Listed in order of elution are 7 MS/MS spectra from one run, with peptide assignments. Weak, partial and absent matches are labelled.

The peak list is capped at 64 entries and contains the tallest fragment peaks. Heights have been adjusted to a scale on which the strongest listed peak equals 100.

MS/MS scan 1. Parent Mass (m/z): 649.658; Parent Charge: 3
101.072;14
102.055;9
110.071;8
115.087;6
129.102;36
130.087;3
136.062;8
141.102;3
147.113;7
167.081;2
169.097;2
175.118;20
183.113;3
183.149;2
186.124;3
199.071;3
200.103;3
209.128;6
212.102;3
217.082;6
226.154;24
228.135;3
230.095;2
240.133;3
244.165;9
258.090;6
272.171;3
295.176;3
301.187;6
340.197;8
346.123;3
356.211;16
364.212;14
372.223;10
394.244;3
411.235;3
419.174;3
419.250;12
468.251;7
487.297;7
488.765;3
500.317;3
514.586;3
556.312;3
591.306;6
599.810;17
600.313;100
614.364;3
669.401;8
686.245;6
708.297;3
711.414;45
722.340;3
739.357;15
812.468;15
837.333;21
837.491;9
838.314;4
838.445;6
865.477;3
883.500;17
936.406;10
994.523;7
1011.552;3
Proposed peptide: KPS[Phospho]VSEEVQATPNKAGPK
Certainty: 80%
Lower-ranked matches: KPSVS[Phospho]EEVQATPNKAGPK (15%)
The fragments leave the site open.
From protein: G patch domain-containing protein 8 (GPATCH8, Q9UKJ3)
Protein positions: 1105-1122
Taxon: Homo sapiens
Fragment matches (first sequence): immonium Q = 101.072, immonium E = 102.055, y1-H2O = 129.102, y1-NH3 = 130.087, y1 = 147.113, b2-NH3 = 209.128, b2 = 226.154, y2 = 244.165, b3-H3PO4 = 295.176, y3 = 301.187, internal PNK = 340.197, internal SEE = 346.123, y7²⁺ = 356.211, y4 = 372.223, b4-H3PO4 = 394.244, internal PNKA = 411.235, b7²⁺ = 419.174, y5 = 500.317, y6 = 614.364, b6 = 708.297, y7 = 711.414, b7-H3PO4 = 739.357, y8 = 812.468, b7 = 837.333, y9 = 883.500, b8 = 936.406, y10-NH3 = 994.523, y10 = 1011.552

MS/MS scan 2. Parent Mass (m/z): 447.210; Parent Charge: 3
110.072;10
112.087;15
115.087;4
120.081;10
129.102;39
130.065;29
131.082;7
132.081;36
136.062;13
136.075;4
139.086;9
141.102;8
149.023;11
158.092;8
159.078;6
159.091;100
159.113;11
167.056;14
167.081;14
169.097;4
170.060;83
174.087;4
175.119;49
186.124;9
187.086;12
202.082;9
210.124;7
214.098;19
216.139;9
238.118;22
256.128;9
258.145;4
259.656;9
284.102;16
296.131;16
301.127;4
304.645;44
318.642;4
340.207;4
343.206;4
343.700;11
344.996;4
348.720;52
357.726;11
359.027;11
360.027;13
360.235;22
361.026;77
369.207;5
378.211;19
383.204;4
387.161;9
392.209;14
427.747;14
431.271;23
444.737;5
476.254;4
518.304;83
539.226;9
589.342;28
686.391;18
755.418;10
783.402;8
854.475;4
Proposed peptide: WNSVS[Phospho]PASAGKR
Certainty: 99%
Elemental formula: C54H87N18O20P
From protein: Protein LYRIC (MTDH, Q86UE4)
Protein positions: 304-315
Taxon: Homo sapiens
Fragment matches: immonium R-NH3 = 112.087, y1-NH3 = 158.092, immonium W = 159.091, y1 = 175.119, y4²⁺ = 216.139, internal PAS-H2O = 238.118, internal PAS = 256.128, y5²⁺ = 259.656, b2-NH3 = 284.102, b2 = 301.127, y3-NH3 = 343.206, y7²⁺ = 343.700, y3 = 360.235, y8-H3PO4²⁺ = 378.211, y9-H3PO4²⁺ = 427.747, y4 = 431.271, y5 = 518.304, y6 = 589.342, y7 = 686.391, y8-H3PO4 = 755.418, y9-H3PO4 = 854.475

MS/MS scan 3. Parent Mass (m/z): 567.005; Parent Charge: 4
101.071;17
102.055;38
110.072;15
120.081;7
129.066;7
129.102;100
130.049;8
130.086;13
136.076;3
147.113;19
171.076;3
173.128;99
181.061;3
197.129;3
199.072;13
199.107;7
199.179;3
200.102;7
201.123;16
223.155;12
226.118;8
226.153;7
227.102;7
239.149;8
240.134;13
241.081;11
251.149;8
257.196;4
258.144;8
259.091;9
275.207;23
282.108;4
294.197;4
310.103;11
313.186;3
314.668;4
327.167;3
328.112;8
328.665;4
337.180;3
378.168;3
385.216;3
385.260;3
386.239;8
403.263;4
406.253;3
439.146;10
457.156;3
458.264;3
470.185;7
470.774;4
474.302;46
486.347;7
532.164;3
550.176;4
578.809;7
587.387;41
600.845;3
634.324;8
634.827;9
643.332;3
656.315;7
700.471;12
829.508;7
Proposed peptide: SLKES[Phospho]EQES[Phospho]EEEILAQKK
Certainty: 98%
Elemental formula: C88H151N23O42P2
From protein: HIRA-interacting protein 3 (HIRIP3, Q9BW71)
Protein positions: 219-236
Taxon: Homo sapiens
Fragment matches: immonium Q = 101.071, immonium E = 102.055, y1-H2O = 129.102, y1-NH3 = 130.086, y1 = 147.113, a2 = 173.128, internal AQ = 200.102, b2 = 201.123, internal KE-H2O = 240.134, internal EE-H2O = 241.081, y2-H2O = 257.196, internal KE = 258.144, internal EE = 259.091, y2 = 275.207, y5²⁺ = 294.197, internal LAQ = 313.186, b6-H3PO4²⁺ = 328.665, y3-NH3 = 386.239, y3 = 403.263, y7-H2O²⁺ = 406.253, b4 = 458.264, y8-H2O²⁺ = 470.774, y4 = 474.302, y10-H3PO4²⁺ = 578.809, y5 = 587.387, y11-H3PO4²⁺ = 643.332, y6 = 700.471, y7 = 829.508

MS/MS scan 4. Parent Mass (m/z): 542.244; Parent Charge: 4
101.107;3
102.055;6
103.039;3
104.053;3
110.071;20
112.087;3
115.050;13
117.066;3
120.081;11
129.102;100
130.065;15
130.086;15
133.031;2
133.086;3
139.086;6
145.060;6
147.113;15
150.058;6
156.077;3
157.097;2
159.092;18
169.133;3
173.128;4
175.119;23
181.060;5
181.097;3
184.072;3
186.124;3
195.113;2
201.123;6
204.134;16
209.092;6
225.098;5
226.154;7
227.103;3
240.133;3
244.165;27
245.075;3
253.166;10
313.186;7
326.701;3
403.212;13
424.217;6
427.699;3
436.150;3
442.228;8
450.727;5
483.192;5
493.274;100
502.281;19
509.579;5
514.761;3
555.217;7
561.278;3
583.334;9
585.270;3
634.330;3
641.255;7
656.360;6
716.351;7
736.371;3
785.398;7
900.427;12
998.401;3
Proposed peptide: GGSGSHNWGTVKDELTES[Phospho]PK
Certainty: 98%
Elemental formula: C88H137N26O36P
From protein: SERPINE1 mRNA-binding protein 1 (SERBP1, Q8NC51)
Protein positions: 217-236
Taxon: Homo sapiens
Fragment matches: immonium K = 101.107, immonium E = 102.055, immonium H = 110.071, b2 = 115.050, y1-H2O = 129.102, y1-NH3 = 130.086, y1 = 147.113, y3-H3PO4²⁺ = 157.097, immonium W = 159.092, b3-H2O = 184.072, y2-H2O = 226.154, y2 = 244.165, y3-H3PO4 = 313.186, y4-H3PO4 = 442.228, y8-H3PO4²⁺ = 450.727, b6 = 483.192, y9-H3PO4²⁺ = 514.761, y5 = 641.255, y6-H3PO4 = 656.360, y13-H3PO4²⁺ = 736.371, y7-H3PO4 = 785.398, y8-H3PO4 = 900.427, y8 = 998.401

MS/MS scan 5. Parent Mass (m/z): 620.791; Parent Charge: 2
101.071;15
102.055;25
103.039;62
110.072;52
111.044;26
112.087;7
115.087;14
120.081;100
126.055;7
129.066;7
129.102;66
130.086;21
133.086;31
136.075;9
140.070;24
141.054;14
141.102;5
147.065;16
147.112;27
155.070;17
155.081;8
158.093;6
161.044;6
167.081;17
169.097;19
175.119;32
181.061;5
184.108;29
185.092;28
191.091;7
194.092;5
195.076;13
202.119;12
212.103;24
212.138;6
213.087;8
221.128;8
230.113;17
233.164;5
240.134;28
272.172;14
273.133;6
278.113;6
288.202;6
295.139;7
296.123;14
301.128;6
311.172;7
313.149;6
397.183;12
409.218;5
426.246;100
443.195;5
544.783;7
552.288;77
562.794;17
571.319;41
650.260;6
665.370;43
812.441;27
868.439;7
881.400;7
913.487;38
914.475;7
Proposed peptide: QTTFLGS[Phospho]PGPR
Certainty: 99%
Elemental formula: C51H82N15O19P
From protein: Oxysterol-binding protein-related protein 5 (OSBPL5, Q9H0X9)
Protein positions: 741-751
Taxon: Homo sapiens
Fragment matches: a1 = 101.071, immonium R-NH3 = 112.087, immonium F = 120.081, internal PG = 155.081, y1-NH3 = 158.093, y1 = 175.119, a2 = 202.119, b2-H2O = 212.103, b2-NH3 = 213.087, b2 = 230.113, y2 = 272.172, b3-H2O = 313.149, y4-NH3 = 409.218, y4 = 426.246, y6-H3PO4 = 552.288, y6 = 650.260, y7-H3PO4 = 665.370, y8-H3PO4 = 812.441, y9-H3PO4 = 913.487

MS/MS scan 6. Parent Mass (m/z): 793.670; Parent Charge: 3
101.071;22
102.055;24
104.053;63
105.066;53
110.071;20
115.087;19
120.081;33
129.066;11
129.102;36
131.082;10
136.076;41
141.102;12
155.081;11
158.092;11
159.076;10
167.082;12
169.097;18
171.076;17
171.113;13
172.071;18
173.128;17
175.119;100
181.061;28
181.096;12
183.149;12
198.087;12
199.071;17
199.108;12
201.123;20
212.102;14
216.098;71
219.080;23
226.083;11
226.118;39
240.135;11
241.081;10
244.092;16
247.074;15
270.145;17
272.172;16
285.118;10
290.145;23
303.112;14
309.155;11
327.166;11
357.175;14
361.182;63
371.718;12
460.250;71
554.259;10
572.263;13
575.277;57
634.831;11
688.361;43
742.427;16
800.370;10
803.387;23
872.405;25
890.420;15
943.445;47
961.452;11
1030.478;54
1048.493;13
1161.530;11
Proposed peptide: SQSSSLLDMGNMS[Phospho]ASDLDVADR
Certainty: 40%
Lower-ranked matches: SQSSS[Phospho]LLDMGNMSASDLDVADR (20%); SQSSSLLDMGNMSAS[Phospho]DLDVADR (15%); SQS[Phospho]SSLLDMGNMSASDLDVADR (10%)
The fragments leave the site open.
From protein: Exocyst complex component 1 (EXOC1, Q9NV70)
Protein positions: 487-508
Taxon: Homo sapiens
Fragment matches (first sequence): immonium Q = 101.071, immonium M = 104.053, internal AS-CO = 131.082, y1-NH3 = 158.092, internal AS = 159.076, internal VA = 171.113, internal GN = 172.071, internal SL-CO = 173.128, y1 = 175.119, y3²⁺ = 181.096, b2-H2O = 198.087, b2-NH3 = 199.071, internal SL = 201.123, b2 = 216.098, internal DM-CO = 219.080, internal DM = 247.074, b3-H2O = 285.118, y2 = 290.145, internal MGN = 303.112, y3 = 361.182, y4 = 460.250, b6-H2O = 572.263, y5 = 575.277, y6 = 688.361, b8-H2O = 800.370, y7 = 803.387, y8-H2O = 872.405, y8 = 890.420, y9-H2O = 943.445, y9 = 961.452, y10-H3PO4 = 1030.478

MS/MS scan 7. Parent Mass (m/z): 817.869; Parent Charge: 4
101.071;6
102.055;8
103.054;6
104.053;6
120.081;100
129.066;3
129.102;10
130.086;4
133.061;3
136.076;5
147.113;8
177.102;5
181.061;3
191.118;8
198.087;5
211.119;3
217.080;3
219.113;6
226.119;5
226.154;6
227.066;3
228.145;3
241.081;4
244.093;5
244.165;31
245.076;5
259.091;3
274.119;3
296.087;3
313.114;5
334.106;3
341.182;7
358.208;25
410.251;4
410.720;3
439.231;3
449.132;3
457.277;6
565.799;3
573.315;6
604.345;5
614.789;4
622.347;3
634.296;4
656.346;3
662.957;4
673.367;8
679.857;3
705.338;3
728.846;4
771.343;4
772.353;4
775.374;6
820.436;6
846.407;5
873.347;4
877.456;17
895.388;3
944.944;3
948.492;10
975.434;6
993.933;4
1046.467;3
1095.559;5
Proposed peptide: ARLS[Phospho]YSDKNLIDSMDQSAFAGFS[Phospho]FVNPK
Certainty: 95%
Lower-ranked matches: ARLSYS[Phospho]DKNLIDSMDQSAFAGFS[Phospho]FVNPK (5%)
The fragments leave the site open.
Elemental formula: C138H212N36O50P2S
From protein: Protein kinase C delta type (PRKCD, Q05655)
Protein positions: 642-669
Taxon: Homo sapiens
Fragment matches (first sequence): immonium Q = 101.071, immonium M = 104.053, immonium F = 120.081, internal AG = 129.066, y1-H2O = 129.102, y1-NH3 = 130.086, immonium Y = 136.076, y1 = 147.113, internal AF-CO = 191.118, b2-NH3 = 211.119, internal AF = 219.113, y2-H2O = 226.154, b2 = 228.145, internal DQ = 244.093, y2 = 244.165, internal DSM = 334.106, y3-NH3 = 341.182, y3 = 358.208, b4-H3PO4 = 410.251, y7-H3PO4²⁺ = 410.720, y8-H3PO4²⁺ = 439.231, internal DSMD = 449.132, y4 = 457.277, b10-H3PO4²⁺ = 565.799, b5-H3PO4 = 573.315, y5 = 604.345, b10²⁺ = 614.789, b11-H3PO4²⁺ = 622.347, y6-H3PO4 = 673.367, b12-H3PO4²⁺ = 679.857, b12²⁺ = 728.846, y6 = 771.343, b13²⁺ = 772.353, b7-H3PO4 = 775.374, y7-H3PO4 = 820.436, b15-H3PO4²⁺ = 846.407, b7 = 873.347, y8-H3PO4 = 877.456, b15²⁺ = 895.388, y9-H3PO4 = 948.492, y8 = 975.434, b17-H2O²⁺ = 993.933, y9 = 1046.467, y10-H3PO4 = 1095.559

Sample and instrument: The sample was taken from Homo sapiens. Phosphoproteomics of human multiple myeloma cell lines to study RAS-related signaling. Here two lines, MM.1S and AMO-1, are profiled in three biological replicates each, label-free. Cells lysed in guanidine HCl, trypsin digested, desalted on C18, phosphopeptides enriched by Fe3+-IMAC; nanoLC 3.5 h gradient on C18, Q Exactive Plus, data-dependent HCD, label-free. Sample details: health: multiple myeloma; strain: AMO-1; extract: phosphopeptide enrichment (Fe3+-IMAC). Digestion was done with trypsin. Run on Q Exactive Plus, fragmented with HCD.